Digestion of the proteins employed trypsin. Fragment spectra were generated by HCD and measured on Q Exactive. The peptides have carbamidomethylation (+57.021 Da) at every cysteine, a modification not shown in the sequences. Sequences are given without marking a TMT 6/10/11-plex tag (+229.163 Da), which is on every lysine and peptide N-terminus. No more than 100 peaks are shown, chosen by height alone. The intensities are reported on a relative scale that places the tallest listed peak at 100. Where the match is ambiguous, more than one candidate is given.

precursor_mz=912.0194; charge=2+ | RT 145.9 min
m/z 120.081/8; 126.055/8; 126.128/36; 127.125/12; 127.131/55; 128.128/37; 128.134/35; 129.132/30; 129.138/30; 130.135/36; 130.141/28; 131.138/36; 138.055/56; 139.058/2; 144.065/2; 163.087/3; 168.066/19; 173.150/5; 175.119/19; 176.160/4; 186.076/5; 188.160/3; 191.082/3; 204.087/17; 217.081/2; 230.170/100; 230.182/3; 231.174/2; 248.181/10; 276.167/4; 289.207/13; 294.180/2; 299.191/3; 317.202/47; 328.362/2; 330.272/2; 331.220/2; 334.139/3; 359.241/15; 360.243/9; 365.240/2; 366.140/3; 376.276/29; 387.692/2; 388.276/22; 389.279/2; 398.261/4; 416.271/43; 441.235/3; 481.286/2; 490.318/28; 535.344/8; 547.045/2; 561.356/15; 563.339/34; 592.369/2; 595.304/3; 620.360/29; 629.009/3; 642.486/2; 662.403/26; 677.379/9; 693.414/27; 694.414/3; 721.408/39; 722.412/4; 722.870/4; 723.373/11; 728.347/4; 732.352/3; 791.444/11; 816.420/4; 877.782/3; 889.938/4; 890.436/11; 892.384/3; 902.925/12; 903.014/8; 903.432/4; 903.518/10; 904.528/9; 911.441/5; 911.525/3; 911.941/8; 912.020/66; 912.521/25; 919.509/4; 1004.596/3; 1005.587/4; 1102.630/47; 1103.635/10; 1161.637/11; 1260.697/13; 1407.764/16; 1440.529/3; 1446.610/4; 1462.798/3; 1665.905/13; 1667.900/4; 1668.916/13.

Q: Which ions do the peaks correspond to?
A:
230.170 cleaved tag
912.020 prec++
127.131 tag reporter
317.202 b1+
1102.630 y8+
416.271 b2+
721.408 b5+
128.128 tag reporter
131.138 tag reporter
126.128 tag reporter
130.135 tag reporter
128.134 tag reporter
563.339 b3+
129.132 tag reporter
129.138 tag reporter
376.276 y1+
620.360 b4+
130.141 tag reporter
490.318 y2+
693.414 a5+
662.403 y4+
912.521 prec++ M+1
388.276 a2+
1407.764 y11+
561.356 y3+
289.207 a1+
1260.697 y10+
127.125 tag reporter
791.444 y5+
1161.637 b9+
1103.635 y8+ M+1
903.518 prec-H2O++ M+1
903.014 prec-H2O++
120.081 immonium F
535.344 a3+
919.509 b7+
722.412 b5+ M+1
398.261 b2-H2O+
441.235 int. PTLE
694.414 a5+ M+1
389.279 a2+ M+1
231.174 cleaved tag M+1
592.369 a4+

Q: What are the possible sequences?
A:
#1 SVFGTPTLETANK - secure

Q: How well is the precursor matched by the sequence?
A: Calculated m/z 912.0194 implies an error of 0.0 ppm.